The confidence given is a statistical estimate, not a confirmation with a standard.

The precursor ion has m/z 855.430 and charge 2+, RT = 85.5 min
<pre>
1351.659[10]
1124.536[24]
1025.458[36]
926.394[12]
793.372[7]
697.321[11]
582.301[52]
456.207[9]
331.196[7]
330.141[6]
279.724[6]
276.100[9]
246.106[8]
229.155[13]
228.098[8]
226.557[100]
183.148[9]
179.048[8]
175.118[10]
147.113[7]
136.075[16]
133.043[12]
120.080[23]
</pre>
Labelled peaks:
120.08: immonium F
136.08: immonium Y
175.12: y1
228.10: b3-H2O
246.11: b3
456.21: b5-NH3
582.30: y4
697.32: y5
926.39: y7
1025.46: y8
1124.54: y9
1351.66: y11
Hits:
1. STGLNLVVNDDPFYR [99%]
Molecular formula: C76H116N20O25; Theoretical neutral mass: 1708.8420 Da; Matched intensity: 54%; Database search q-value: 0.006; Protein's organism: Fervidobacterium changbaicum

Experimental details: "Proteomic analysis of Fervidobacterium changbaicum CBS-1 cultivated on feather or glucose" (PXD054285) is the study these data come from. This one is from Fervidobacterium changbaicum. Experimental condition: strain: CBS-1; genome: CP026721. enzyme=trypsin. MS instrument: Orbitrap Exploris 480.